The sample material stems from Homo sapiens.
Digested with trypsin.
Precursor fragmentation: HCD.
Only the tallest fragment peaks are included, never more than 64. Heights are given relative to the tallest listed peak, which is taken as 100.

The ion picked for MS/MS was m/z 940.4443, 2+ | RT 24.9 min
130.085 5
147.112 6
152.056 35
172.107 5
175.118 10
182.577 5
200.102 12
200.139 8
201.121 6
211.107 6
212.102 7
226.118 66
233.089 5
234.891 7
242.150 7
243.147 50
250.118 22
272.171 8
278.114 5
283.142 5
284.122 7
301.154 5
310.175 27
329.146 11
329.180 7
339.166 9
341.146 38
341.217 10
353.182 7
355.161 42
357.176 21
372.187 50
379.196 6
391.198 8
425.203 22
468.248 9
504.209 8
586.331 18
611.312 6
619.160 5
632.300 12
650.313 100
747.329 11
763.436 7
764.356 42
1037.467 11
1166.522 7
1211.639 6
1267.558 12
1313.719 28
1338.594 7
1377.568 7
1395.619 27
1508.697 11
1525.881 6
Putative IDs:
  [Carbamyl]-AKELGATEC[Carbamidomethyl]INPQDYK (99%)
Precursor error: -2.2 ppm; Bonds covered: 12 of 15; Neutral mass: 1878.874 Da; Order not fixed by the main ion series: A1-K2, C9-I10, P12-Q13
Peak annotations: 147.112 y_1; 310.175 y_2; 425.203 y_3; 650.313 y_5; 764.356 y_6; 1037.467 y_8; 1166.522 y_9; 1267.558 y_10; 1338.594 y_11; 1395.619 y_12; 1508.697 y_13; 243.147 b_2; 372.187 b_3; 130.085 y_1-NH3; 632.300 y_5-H2O; 747.329 y_6-NH3; 226.118 b_2-NH3; 355.161 b_3-NH3; 468.248 b_4-NH3; 212.102 NP internal; 242.150 LGA internal; 341.146 PQD internal; 504.209 TEC[Carbamidomethyl]I internal